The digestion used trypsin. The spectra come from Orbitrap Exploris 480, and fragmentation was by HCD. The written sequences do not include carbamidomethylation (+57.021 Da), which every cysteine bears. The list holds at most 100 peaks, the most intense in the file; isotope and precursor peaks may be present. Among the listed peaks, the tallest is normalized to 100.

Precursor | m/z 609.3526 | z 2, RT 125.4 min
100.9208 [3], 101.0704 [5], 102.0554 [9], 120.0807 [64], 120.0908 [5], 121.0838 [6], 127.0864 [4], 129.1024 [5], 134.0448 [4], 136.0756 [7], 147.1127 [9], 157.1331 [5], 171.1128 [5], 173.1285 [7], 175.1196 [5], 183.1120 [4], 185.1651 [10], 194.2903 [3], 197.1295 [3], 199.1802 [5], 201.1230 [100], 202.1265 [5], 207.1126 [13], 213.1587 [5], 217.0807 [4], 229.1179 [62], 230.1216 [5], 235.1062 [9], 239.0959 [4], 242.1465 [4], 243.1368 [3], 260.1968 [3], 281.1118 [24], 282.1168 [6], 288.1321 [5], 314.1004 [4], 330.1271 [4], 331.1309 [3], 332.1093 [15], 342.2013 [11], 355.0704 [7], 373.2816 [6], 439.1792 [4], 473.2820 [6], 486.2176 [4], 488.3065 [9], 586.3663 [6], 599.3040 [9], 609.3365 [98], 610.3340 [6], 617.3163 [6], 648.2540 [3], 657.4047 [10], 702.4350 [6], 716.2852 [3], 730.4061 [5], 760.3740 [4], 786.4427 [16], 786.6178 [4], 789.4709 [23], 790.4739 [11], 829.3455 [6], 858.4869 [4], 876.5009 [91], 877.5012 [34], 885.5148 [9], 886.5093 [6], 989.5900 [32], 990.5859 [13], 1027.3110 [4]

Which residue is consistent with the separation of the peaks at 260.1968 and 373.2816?
For a gap of 113.0848, the match is leucine or isoleucine (L/I), with residue mass 113.0841.

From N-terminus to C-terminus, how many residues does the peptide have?
11 residues in total.

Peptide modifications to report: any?
The answer is no.

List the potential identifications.
DLISSTIDLLK
Certainty: 99%

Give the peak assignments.
147.1127 [y1] | 260.1968 [y2] | 373.2816 [y3] | 488.3065 [y4] | 702.4350 [y6] | 789.4709 [y7] | 876.5009 [y8] | 989.5900 [y9] | 229.1179 [b2] | 342.2013 [b3] | 617.3163 [b6] | 730.4061 [b7] | 129.1024 [y1-H2O] | 858.4869 [y8-H2O] | 599.3040 [b6-H2O] | 201.1230 [a2] | 202.1265 [a2 iso1] | 230.1216 [b2 iso1] | 790.4739 [y7 iso1] | 877.5012 [y8 iso1] | 990.5859 [y9 iso1]
Likely co-fragmented peptide: IVADDEDAIVEALNALR (3+), giving 175.1196 [y1] | 213.1587 [b2] | 473.2820 [y4] | 586.3663 [y5] | 657.4047 [y6] | 786.4427 [y7] | 885.5148 [y8]